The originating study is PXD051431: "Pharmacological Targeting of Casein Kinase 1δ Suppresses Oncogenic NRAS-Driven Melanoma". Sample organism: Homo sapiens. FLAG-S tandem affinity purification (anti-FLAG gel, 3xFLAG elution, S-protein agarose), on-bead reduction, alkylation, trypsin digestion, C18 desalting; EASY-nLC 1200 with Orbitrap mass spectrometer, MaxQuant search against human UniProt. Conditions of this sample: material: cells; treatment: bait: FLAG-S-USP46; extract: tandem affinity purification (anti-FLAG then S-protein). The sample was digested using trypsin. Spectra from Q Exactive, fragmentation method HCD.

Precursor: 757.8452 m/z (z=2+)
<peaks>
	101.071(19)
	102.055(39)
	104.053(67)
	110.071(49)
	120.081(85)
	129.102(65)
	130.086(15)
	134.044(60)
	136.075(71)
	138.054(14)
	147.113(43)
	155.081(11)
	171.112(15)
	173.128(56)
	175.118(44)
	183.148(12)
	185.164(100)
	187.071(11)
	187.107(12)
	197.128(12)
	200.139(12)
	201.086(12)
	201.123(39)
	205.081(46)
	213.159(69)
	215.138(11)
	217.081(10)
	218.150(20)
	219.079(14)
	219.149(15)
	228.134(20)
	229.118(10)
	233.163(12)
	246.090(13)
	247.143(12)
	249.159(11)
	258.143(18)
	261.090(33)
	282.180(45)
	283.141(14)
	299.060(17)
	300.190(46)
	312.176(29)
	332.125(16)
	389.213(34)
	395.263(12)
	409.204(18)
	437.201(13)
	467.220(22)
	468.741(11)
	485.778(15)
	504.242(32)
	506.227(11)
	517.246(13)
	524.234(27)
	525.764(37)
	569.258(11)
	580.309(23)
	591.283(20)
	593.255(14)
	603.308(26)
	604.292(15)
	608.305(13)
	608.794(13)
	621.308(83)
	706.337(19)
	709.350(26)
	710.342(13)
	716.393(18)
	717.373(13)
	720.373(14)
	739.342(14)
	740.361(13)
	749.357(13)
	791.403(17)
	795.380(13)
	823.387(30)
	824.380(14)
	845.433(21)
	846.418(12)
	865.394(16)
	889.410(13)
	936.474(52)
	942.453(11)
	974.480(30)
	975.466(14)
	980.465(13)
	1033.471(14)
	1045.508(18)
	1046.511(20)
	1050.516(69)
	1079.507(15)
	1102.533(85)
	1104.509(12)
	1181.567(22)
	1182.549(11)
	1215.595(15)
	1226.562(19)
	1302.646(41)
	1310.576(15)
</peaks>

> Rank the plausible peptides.
- SELHIENLNMEAD, firm

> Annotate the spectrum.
{"immonium E": 102.055, "immonium M": 104.053, "immonium H": 110.071, "y1": 134.044, "y2-H2O": 187.071, "y2": 205.081, "b2": 217.081, "internal-MEA": 332.125, "b4": 467.220, "b8^2": 468.741, "b9-NH3^2": 517.246, "b9^2": 525.764, "b5": 580.309, "b10^2": 591.283, "y10^2": 593.255, "b6": 709.350, "b7": 823.387, "b8": 936.474, "b9": 1050.516, "b10": 1181.567}

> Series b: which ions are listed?
b2, b4, b5, b6, b7, b8, b9 and b10.

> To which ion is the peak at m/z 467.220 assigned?
m/z 467.220 is labelled b4, which refers to the first 4 residues (SELH), charge 1+.